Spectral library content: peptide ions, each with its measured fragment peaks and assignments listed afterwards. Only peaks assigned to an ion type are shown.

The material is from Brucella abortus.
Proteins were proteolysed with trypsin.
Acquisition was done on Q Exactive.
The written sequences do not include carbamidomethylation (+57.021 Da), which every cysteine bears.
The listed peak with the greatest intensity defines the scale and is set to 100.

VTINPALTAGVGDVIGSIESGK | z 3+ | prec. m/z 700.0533
129.103 -> 13 (y1-H2O+)
173.129 -> 6 (a2+)
201.123 -> 15 (b2+)
204.133 -> 6 (y2+)
272.124 -> 12 (internal VGD)
291.167 -> 31 (y3+)
402.201 -> 6 (y4-H2O+)
420.209 -> 24 (y4+)
428.252 -> 5 (b4+)
533.290 -> 12 (y5+)
596.339 -> 6 (b6+)
620.327 -> 21 (y6+)
677.349 -> 100 (y7+)
709.423 -> 13 (b7+)
772.414 -> 6 (y8-H2O+)
790.433 -> 87 (y8+)
792.453 -> 12 (b8-H2O+)
810.468 -> 11 (b8+)
863.496 -> 9 (b9-H2O+)
889.496 -> 10 (y9+)
920.514 -> 14 (b10-H2O+)
938.537 -> 19 (b10+)
1004.525 -> 14 (y10+)
1061.548 -> 43 (y11+)
How sure: confident, 99%